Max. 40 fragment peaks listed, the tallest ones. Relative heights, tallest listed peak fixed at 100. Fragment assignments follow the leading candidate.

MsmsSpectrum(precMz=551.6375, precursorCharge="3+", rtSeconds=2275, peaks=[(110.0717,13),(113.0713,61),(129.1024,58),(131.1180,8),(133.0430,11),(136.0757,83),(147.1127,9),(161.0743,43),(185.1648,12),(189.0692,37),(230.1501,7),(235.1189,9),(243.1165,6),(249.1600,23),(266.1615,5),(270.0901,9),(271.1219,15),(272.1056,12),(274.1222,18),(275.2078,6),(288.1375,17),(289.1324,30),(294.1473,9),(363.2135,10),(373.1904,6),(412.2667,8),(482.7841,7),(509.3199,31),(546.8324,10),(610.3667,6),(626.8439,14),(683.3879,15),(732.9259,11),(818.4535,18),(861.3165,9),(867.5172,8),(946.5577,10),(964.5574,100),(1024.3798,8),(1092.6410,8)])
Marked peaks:
147.1127	y1
275.2078	y2
412.2667	y3
509.3199	y4
610.3667	y5
964.5574	y9
482.7841	y9^2
546.8324	y10^2
626.8439	y11^2
683.3879	y12^2
732.9259	y13^2
189.0692	b2
288.1375	b3
129.1024	y1-H2O
161.0743	a2
235.1189	internal PH
266.1615	internal HK
274.1222	internal LC(cam)
289.1324	internal C(cam)K
363.2135	internal PHK
373.1904	internal VLC(cam)
110.0717	Imm-H
133.0430	Imm-C(cam)
Candidates, best first:
  GMVLC(cam)KPGSITPHKK [secure]
Modified residues: carbamidomethylation on C5
Molecular formula: C72H125N21O19S2
Matched intensity: 61%
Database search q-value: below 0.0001
Taxon: Helicobacter cinaedi

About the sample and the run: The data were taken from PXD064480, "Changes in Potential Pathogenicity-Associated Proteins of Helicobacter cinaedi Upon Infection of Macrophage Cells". Sample source (organism): Helicobacter cinaedi CCUG 18818 = ATCC BAA-847. Experimental condition: strain: ATCC BAA-847. Protein cleavage by trypsin. Instrument | Q Exactive HF.